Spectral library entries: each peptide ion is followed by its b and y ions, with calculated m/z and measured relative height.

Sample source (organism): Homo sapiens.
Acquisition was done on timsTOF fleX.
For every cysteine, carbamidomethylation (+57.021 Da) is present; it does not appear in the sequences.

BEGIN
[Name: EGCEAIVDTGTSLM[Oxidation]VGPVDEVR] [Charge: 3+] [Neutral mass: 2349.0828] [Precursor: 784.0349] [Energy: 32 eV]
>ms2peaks
mz:660.2657 ab:0.831 = b6
mz:845.9194 ab:0.627 = y16++
mz:870.4680 ab:1.000 = y8
mz:874.3611 ab:0.237 = b8
mz:937.9800 ab:0.848 = y18++
mz:975.4088 ab:0.593 = b9
mz:1017.5034 ab:0.424 = y9
mz:1130.5874 ab:0.915 = y10
mz:1133.4779 ab:0.949 = b11
END

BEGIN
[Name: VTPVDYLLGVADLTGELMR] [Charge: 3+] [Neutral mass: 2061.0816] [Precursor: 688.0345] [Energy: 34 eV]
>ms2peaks
mz:901.5029 ab:0.393 = b8
mz:934.4662 ab:0.571 = y8
mz:958.5244 ab:0.322 = b9
mz:1005.5034 ab:1.000 = y9
mz:1104.5718 ab:0.428 = y10
END

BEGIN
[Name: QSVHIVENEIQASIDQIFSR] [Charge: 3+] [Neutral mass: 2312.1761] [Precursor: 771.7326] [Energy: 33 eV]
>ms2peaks
mz:765.3890 ab:0.125 = y6
mz:878.4730 ab:0.125 = y7
mz:896.4472 ab:0.525 = b16++
mz:907.4632 ab:0.488 = b8
mz:952.9893 ab:0.488 = b17++
mz:965.5051 ab:1.000 = y8
mz:1036.5059 ab:0.712 = b9
mz:1036.5422 ab:0.625 = y9
mz:1164.6007 ab:0.862 = y10
mz:1435.7175 ab:0.587 = b13
END

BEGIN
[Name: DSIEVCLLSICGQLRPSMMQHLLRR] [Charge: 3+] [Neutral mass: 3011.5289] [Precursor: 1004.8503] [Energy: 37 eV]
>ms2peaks
mz:930.4601 ab:0.436 = b8
mz:941.9873 ab:1.000 = y15++
mz:953.5461 ab:0.218 = y7
mz:1017.4921 ab:0.527 = b9
mz:1042.0453 ab:0.673 = y17++
mz:1098.5874 ab:0.982 = y18++
END

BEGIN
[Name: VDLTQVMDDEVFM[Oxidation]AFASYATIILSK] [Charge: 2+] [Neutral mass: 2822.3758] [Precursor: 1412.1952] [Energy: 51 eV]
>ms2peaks
mz:787.4019 ab:0.218 = b7
mz:902.4288 ab:0.255 = b8
mz:995.5771 ab:0.282 = y9
mz:1017.4557 ab:0.527 = b9
mz:1066.6143 ab:0.118 = y10
mz:1146.4983 ab:0.318 = b10
mz:1213.6827 ab:0.100 = y11
mz:1245.5668 ab:1.000 = b11
END

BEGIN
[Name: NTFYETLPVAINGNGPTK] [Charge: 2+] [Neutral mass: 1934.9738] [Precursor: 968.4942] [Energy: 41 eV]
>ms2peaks
mz:655.2722 ab:0.202 = b5
mz:687.3420 ab:0.081 = y7
mz:756.3199 ab:0.436 = b6
mz:800.4261 ab:0.331 = y8
mz:869.4040 ab:0.121 = b7
mz:871.4632 ab:0.573 = y9
mz:966.4567 ab:0.371 = b8
mz:970.5316 ab:0.218 = y10
mz:1065.5251 ab:0.177 = b9
mz:1067.5844 ab:1.000 = y11
mz:1136.5623 ab:0.387 = b10
mz:1180.6685 ab:0.169 = y12
END